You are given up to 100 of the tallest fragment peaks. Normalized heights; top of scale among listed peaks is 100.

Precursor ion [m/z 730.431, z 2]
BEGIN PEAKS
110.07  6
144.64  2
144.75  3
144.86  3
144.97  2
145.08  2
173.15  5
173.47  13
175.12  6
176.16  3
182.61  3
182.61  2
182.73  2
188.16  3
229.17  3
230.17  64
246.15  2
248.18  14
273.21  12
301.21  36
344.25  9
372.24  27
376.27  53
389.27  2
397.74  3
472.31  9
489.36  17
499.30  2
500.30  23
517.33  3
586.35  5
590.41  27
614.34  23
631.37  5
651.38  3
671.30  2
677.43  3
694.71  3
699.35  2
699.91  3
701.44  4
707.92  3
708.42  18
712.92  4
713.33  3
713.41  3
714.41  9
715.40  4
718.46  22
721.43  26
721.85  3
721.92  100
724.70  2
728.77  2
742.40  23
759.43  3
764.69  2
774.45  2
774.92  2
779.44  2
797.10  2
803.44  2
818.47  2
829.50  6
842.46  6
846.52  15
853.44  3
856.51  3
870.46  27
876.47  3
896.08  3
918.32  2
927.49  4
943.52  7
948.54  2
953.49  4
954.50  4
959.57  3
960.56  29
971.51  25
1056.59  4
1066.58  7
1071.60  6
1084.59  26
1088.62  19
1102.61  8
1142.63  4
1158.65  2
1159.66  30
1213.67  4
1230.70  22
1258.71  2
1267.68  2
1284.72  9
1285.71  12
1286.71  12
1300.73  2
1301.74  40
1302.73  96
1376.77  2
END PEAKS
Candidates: {"(tmt)-AAQNQQTLK(tmt)": "almost certain"}
Modifications: a TMT 6/10/11-plex tag on the N-terminus and a TMT 6/10/11-plex tag on K9; Molecular formula: C57[13C]8H112N16[15N]2O19; Monoisotopic mass: 1458.8560 Da; Bond coverage: 8 of 8; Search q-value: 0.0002; Source protein: ARF GTPase activator-like protein (CTHT_0044160, G0S912); Protein positions: 13-21; Species: Chaetomium thermophilum; Observed mass: 1458.847 Da
Peak assignments: whole tag at 230.17 | a1 at 273.21 | b1 at 301.21 | a2 at 344.25 | b2 at 372.24 | y1 at 376.27 | a3 at 472.31 | y2 at 489.36 | b3 at 500.30 | a4 at 586.35 | y3 at 590.41 | b4 at 614.34 | y4-17 at 701.44 | a5 at 714.41 | y4 at 718.46 | precursor-18^2 at 721.43 | precursor-17^2 at 721.92 | b5 at 742.40 | y5-17 at 829.50 | a6 at 842.46 | y5 at 846.52 | b6-17 at 853.44 | b6 at 870.46 | b7-18 at 953.49 | b7-18 isotope at 954.50 | y6 at 960.56 | b7 at 971.51 | a8 at 1056.59 | b8-18 at 1066.58 | y7-17 at 1071.60 | b8 at 1084.59 | y7 at 1088.62 | y8-17 at 1142.63 | y8 at 1159.66

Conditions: The sample was obtained from Thermochaetoides thermophila. Recorded for this sample: strain: CGMCC 3.17990; material: mycelium; medium: CCM medium; time: 3 days growth; temperature: 30, 50 and 55 °C mixed in one TMT set; fraction: 10. Enzymatic digestion was performed using trypsin. Acquired on Q Exactive Plus with HCD.